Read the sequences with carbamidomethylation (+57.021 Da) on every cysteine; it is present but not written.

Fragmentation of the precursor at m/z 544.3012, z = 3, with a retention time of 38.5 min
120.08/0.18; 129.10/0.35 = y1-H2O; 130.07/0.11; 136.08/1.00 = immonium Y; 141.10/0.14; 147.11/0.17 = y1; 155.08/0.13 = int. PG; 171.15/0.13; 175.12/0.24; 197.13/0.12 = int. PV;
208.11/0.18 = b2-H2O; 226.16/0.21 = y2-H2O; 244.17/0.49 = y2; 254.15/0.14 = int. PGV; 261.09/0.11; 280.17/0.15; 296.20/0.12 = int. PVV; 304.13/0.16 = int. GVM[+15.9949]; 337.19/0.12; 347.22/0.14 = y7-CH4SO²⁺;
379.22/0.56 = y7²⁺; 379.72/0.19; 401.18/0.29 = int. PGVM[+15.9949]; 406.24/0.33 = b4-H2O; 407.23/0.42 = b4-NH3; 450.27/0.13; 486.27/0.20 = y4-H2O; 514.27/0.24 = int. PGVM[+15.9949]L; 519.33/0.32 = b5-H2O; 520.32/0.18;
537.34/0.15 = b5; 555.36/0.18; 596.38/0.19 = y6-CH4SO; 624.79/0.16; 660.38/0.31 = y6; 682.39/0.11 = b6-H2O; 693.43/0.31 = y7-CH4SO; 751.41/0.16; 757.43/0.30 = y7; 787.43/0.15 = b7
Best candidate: QPVVIYSSPGVM[+15.9949]LPK [probable]
Formula: C75H123N17O21S | Theoretical neutral mass: 1629.8800 Da | Bond coverage: 6 of 14 | Measured neutral mass: 1629.882 Da | Order not shown by the fragments: Q1-I5, Y6-S7, G10-L13

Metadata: Taxonomy: Homo sapiens. Digestion: trypsin. Fragmentation | HCD.